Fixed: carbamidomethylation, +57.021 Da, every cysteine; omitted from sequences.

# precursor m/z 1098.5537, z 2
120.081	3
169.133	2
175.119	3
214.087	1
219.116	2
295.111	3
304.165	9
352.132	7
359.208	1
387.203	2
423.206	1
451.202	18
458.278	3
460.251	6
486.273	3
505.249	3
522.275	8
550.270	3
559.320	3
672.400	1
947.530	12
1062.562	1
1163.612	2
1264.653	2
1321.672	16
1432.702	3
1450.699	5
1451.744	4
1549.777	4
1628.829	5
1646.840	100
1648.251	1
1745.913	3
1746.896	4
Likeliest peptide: VGFM[Oxidation]VPVEGTTDQFLVGVER
Confidence: 0.99
Modified residues: oxidation on M4
Monoisotopic mass: 2195.0933 Da
Precursor mass error: -0.2 ppm
Matched intensity: 89%
Bond coverage: 13 of 19
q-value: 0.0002
Taxon: Trichoplusia ni
Order not shown by the fragments: V1-F3, V7-E8, Q13-F14, G17-E19
Matched peaks:
- 120.081: F immonium
- 175.119: y1
- 295.111: FM[Oxidation] internal
- 304.165: b3
- 352.132: GFM[Oxidation] internal
- 387.203: b4-CH4SO
- 423.206: a4
- 451.202: b4
- 460.251: y4
- 486.273: b5-CH4SO
- 522.275: a5
- 550.270: b5
- 559.320: y5
- 672.400: y6
- 947.530: y8
- 1062.562: y9
- 1163.612: y10
- 1264.653: y11
- 1321.672: y12
- 1432.702: y13-H2O
- 1549.777: y14
- 1628.829: y15-H2O
- 1646.840: y15
- 1745.913: y16

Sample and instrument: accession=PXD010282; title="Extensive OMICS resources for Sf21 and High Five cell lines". The study's record names Spodoptera frugiperda and Trichoplusia ni. Conditions of this sample: strain: High Five; material: cells; extract: tryptic peptides, high pH reversed-phase prefractionated; method: MaxQuant Andromeda peak list, HCD FTMS. The protease here was trypsin. Where isotope peaks gave a fragment's charge, it was converted to its singly charged m/z.